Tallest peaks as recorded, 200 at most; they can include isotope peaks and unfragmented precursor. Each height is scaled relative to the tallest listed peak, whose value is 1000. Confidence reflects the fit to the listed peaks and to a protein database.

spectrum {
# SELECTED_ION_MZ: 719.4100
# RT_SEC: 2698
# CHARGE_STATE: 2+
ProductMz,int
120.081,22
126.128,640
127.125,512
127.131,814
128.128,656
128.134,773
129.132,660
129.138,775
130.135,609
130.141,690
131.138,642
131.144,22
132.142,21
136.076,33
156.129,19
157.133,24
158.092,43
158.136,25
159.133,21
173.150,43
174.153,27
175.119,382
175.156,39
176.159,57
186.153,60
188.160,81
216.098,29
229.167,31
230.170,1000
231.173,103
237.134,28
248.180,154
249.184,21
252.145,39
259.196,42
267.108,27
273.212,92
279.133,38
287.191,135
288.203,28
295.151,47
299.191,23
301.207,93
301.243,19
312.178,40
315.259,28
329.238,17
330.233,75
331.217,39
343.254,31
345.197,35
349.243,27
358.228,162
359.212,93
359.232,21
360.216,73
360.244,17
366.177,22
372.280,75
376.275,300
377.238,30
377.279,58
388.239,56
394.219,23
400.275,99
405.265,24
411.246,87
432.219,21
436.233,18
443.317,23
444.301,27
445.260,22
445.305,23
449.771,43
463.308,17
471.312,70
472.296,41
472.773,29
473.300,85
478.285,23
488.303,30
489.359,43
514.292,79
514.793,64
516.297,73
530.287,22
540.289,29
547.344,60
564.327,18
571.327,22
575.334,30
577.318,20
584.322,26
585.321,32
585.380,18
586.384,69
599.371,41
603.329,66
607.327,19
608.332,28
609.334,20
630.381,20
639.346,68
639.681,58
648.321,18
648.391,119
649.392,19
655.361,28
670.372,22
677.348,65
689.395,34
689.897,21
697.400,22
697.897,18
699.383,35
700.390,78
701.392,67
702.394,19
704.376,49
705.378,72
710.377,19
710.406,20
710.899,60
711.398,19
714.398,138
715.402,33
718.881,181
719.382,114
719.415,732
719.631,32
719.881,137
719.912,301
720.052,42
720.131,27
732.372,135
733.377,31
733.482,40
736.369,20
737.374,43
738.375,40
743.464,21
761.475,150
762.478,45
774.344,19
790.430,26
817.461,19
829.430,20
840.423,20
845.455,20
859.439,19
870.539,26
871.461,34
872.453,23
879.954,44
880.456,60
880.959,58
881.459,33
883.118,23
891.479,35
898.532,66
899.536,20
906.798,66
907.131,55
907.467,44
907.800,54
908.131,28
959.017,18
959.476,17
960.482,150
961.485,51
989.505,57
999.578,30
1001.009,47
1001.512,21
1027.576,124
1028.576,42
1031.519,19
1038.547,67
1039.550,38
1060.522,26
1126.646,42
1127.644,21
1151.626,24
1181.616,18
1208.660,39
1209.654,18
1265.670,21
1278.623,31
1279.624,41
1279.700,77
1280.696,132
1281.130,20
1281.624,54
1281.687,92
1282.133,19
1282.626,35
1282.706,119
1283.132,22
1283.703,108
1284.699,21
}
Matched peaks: y1 +R = 175.119; y2 +H = 312.178; y3 +V = 411.246; y4 +E = 540.289; y5 +H = 677.348; y6 +L = 790.430; y7 +T = 891.479; y8 +F = 1038.547; y9 +I = 1151.626; b1 +(tmt)-G = 287.191; b2 +I = 400.275; b3 +F = 547.344; b4 +T = 648.391; b5 +L = 761.475; b6 +H = 898.532; b6^2 = 449.771; b7 +E = 1027.576; b7^2 = 514.292; b8 +V = 1126.646; y1-NH3 = 158.092; y2-NH3 = 295.151; y3-NH3 = 394.219; b4-H2O = 630.381; b5-H2O = 743.464; a1 = 259.196; a2 = 372.280; a5 = 733.482; a6 = 870.539; a7 = 999.578; p-H2O^2 = 710.406; p-NH3^2 = 710.899; p^2 = 719.415; internal HEV = 366.177; imm. F = 120.081; whole tag = 230.170; reporter = 126.128; reporter = 127.125; reporter = 127.131; reporter = 128.128; reporter = 128.134; reporter = 129.132; reporter = 129.138; reporter = 130.135; reporter = 130.141; reporter = 131.138; reporter = 131.144; reporter isotope = 132.142; whole tag isotope = 231.173; b7^2 isotope = 514.793; b4 isotope = 649.392; p-NH3^2 isotope = 711.398; p^2 isotope = 719.912; b5 isotope = 762.478; b6 isotope = 899.536; b7 isotope = 1028.576; y8 isotope = 1039.550; b8 isotope = 1127.644
Assignment: (tmt)-GIFTLHEVHR
Assignment confidence: firm, 99%
Error: -2.6 ppm | Protein: Intermembrane lipid transfer protein Vps13 (Vps13, A1Z713) | Protein positions: 1974-1983 | Species: Drosophila melanogaster | Precursor neutral mass: 1436.805 Da | Residues whose order the peaks leave open: none

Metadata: Sample from Drosophila melanogaster. Recorded for this sample: run type: fraction series; strain: w1118; material: thorax (skeletal muscle), male; mixed conditions: age 1 week and 8 weeks; fraction: 7. The digest was prepared with trypsin. Fragmentation was carried out by HCD, with Orbitrap Fusion as the instrument.